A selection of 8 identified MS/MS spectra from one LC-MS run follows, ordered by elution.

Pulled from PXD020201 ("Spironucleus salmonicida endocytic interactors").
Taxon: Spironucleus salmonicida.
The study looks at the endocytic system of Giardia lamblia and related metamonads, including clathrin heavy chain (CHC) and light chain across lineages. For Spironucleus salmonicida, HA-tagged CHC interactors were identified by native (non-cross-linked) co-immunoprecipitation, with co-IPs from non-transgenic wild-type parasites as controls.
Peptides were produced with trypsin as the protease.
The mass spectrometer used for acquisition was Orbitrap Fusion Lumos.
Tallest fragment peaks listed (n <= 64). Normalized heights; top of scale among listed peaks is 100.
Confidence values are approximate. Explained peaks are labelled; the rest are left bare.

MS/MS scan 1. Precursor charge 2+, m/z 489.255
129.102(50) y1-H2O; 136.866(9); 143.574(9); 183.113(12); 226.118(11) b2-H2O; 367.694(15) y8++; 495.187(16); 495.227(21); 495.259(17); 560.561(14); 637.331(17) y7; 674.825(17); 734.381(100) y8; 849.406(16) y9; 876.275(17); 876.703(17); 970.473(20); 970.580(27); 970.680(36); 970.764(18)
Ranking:
1. KDPGFSGAAK (90%)
Mods: none
Elemental formula: C43H68N12O14
Share of listed intensity explained: 46%
Backbone bonds with an ion: 3 of 9
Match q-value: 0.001
Protein: UBX domain-containing protein 11 (SS50377_10210, V6M095)
Position in protein: 258-267
Protein's organism: Spironucleus salmonicida
Neutral mass: 976.495 Da

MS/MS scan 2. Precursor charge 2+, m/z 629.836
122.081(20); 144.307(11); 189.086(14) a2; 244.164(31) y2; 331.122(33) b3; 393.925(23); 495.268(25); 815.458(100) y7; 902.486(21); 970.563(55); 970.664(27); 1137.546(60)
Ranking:
1. TDNLTTQQLPK (90%)
Mods: none
Elemental formula: C53H91N15O20
Share of listed intensity explained: 42%
Backbone bonds with an ion: 3 of 10
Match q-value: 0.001
Protein: Uncharacterized protein (SS50377_14657, V6LLB0)
Position in protein: 385-395
Protein's organism: Spironucleus salmonicida
Neutral mass: 1257.657 Da

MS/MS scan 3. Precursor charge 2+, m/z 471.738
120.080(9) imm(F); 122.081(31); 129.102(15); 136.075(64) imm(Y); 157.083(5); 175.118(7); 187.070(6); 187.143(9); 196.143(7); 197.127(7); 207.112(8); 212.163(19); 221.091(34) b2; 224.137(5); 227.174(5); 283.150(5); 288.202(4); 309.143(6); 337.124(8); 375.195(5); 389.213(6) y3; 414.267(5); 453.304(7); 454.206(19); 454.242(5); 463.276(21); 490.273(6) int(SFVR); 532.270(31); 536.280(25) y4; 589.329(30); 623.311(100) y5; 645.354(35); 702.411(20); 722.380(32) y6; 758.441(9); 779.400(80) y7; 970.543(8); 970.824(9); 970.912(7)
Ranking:
1. YGVSFVRD (99%)
Mods: none
Elemental formula: C43H63N11O13
Share of listed intensity explained: 50%
Backbone bonds with an ion: 5 of 7
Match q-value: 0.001
Protein: Hybrid cluster protein 2 (SS50377_15959, K7R8P0)
Position in protein: 520-527
Protein's organism: Spironucleus salmonicida
Neutral mass: 941.461 Da

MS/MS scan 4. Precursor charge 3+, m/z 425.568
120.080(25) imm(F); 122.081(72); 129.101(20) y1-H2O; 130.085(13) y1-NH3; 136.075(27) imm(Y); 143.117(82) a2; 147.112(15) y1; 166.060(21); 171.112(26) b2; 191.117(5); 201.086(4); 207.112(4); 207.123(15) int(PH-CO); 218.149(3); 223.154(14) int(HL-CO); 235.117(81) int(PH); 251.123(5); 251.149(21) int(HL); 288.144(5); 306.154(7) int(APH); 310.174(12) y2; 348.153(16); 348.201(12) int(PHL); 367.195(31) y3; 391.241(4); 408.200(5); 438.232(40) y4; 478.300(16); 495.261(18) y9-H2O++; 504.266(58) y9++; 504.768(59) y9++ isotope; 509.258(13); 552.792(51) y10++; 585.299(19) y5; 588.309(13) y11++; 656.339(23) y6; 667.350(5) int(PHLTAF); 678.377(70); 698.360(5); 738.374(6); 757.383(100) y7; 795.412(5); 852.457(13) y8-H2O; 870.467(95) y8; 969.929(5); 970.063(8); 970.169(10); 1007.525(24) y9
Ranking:
1. VAPHLTAFAGYK (99%)
Mods: none
Elemental formula: C61H91N15O15
Share of listed intensity explained: 77%
Backbone bonds with an ion: 11 of 11
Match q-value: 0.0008
Protein: Ribosomal protein L3 (SS50377_14282, V6LM36)
Position in protein: 39-50
Protein's organism: Spironucleus salmonicida
Neutral mass: 1273.682 Da

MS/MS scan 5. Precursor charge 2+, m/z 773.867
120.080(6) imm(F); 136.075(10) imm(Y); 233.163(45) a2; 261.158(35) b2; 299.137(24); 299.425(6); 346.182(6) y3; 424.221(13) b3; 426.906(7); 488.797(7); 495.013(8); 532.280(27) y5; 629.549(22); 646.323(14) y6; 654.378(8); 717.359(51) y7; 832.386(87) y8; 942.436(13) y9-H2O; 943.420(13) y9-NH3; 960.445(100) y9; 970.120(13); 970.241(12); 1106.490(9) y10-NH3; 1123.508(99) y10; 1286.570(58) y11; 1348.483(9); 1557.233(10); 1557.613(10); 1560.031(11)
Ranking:
1. FLYYQDANSVNGR (99%)
Mods: none
Elemental formula: C69H99N19O22
Share of listed intensity explained: 80%
Backbone bonds with an ion: 8 of 12
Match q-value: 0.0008
Protein: Kinase, CMGC CDK (SS50377_15662, V6LJW2)
Position in protein: 303-315
Protein's organism: Spironucleus salmonicida
Neutral mass: 1545.719 Da

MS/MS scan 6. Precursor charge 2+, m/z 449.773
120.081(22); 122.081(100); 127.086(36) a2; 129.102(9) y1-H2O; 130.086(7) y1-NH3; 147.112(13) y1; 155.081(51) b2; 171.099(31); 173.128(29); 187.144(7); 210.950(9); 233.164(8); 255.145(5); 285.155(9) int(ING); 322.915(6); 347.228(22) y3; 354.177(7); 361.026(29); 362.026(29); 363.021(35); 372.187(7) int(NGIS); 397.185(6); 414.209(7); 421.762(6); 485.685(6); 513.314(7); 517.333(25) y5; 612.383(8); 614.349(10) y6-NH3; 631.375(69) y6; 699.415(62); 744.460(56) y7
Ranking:
1. GPINGISLK (99%)
Mods: none
Elemental formula: C40H71N11O12
Share of listed intensity explained: 43%
Backbone bonds with an ion: 5 of 8
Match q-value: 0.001
Protein: Ribosomal protein S17 (SS50377_13676, V6LNW4)
Position in protein: 66-74
Protein's organism: Spironucleus salmonicida
Neutral mass: 897.531 Da

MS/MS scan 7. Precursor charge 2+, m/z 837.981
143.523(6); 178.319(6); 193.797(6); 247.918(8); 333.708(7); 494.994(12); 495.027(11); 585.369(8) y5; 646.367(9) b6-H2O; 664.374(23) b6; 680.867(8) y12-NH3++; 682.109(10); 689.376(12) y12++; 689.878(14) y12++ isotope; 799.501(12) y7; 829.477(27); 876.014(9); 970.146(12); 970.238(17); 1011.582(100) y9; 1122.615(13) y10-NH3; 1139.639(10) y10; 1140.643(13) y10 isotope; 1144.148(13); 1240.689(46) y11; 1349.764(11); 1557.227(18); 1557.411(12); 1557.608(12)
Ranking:
1. ILAHTQPDLTPIISR (90%)
Mods: none
Elemental formula: C75H127N21O22
Share of listed intensity explained: 58%
Backbone bonds with an ion: 6 of 14
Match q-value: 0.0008
Protein: Ribosomal protein L3 (SS50377_14282, V6LM36)
Position in protein: 159-173
Protein's organism: Spironucleus salmonicida
Neutral mass: 1673.947 Da

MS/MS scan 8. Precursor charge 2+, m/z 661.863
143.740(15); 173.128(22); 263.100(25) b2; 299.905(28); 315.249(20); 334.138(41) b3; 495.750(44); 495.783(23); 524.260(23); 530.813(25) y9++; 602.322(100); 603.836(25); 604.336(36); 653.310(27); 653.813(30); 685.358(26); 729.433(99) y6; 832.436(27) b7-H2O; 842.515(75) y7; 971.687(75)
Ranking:
1. FDAFLQKLNAR (90%)
Mods: none
Elemental formula: C61H95N17O16
Share of listed intensity explained: 37%
Backbone bonds with an ion: 4 of 10
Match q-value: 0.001
Protein: Elongation factor 1-alpha (SS50377_16931, V6LHU9)
Position in protein: 361-371
Protein's organism: Spironucleus salmonicida
Neutral mass: 1321.711 Da